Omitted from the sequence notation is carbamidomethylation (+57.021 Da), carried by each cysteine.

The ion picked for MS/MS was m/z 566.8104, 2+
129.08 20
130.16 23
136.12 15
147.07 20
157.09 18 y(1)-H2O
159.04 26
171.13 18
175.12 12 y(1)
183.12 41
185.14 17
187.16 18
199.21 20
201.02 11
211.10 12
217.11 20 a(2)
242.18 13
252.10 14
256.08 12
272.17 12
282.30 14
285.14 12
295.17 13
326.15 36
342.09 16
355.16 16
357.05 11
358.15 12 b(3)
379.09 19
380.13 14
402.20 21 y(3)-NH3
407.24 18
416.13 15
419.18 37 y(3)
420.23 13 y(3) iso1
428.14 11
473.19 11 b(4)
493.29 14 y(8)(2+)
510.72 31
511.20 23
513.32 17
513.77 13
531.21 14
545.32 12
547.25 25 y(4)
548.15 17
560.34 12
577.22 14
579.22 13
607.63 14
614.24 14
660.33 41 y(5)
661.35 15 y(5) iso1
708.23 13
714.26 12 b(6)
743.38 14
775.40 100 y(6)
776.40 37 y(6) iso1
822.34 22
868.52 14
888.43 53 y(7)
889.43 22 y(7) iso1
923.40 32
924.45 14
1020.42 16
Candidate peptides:
#1 FPIDIQPFR [99%]
Formula: C55H81N13O13; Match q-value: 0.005; Protein match: 15-cis-phytoene synthase (Tery_4010, Q10XJ4); Position in protein: 122-130

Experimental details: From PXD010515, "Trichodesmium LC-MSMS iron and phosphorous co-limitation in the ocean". The sample was obtained from Trichodesmium erythraeum IMS101. Protease: trypsin. Instrument used: Orbitrap Fusion. Expect fragment mass errors of up to 0.5 m/z.